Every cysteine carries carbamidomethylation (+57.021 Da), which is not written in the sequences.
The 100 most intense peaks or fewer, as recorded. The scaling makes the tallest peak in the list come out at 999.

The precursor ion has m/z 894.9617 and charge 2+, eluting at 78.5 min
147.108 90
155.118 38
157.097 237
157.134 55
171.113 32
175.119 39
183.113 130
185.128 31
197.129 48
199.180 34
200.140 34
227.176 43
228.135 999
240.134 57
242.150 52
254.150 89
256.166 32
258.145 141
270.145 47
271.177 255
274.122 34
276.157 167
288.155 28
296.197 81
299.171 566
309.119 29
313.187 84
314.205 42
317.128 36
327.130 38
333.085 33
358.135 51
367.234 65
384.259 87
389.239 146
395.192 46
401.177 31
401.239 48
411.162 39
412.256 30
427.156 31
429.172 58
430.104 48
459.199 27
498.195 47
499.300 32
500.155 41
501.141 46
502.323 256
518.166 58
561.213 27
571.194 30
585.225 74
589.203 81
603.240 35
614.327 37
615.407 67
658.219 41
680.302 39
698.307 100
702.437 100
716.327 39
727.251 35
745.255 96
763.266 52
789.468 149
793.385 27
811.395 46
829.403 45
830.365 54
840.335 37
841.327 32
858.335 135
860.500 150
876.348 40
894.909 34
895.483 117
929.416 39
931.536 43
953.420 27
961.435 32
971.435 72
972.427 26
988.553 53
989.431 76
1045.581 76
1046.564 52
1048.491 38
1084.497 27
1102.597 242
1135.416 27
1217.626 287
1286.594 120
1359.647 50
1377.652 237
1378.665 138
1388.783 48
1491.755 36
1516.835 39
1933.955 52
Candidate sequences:
1. GVAAICN(deam)GGGAASSILIEK - very high, 99%
PTMs: deamidation on N7
Chemical formula: C75H129N21O27S
Error: +0.1 ppm
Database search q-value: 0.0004
Residues the ladder does not order: G1-V2, E18-K19
Peak annotations:
157.097 b2
157.134 AI-28 internal
171.113 VA internal
185.128 AI internal
199.180 IL-28 internal
200.140 a3
227.176 IL internal
228.135 b3
242.150 VAA internal
256.166 AAI internal
258.145 y2-18
270.145 SSI-18 internal
271.177 a4
274.122 IC internal
276.157 y2
288.155 SSI internal
296.197 SIL-18 internal
299.171 b4
314.205 SIL internal
333.085 CN(deam)G internal
384.259 a5
389.239 y3
401.239 SSIL internal
412.256 b5
502.323 y4
615.407 y5
702.437 y6
789.468 y7
860.500 y8
929.416 b11
931.536 y9
988.553 y10
1045.581 y11
1102.597 y12
1217.626 y13
1359.647 y14-18
1377.652 y14
1378.665 y14 13C

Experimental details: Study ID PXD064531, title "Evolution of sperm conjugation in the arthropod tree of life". The protein sample was treated with trypsin for digestion. Measured on Orbitrap Fusion Lumos.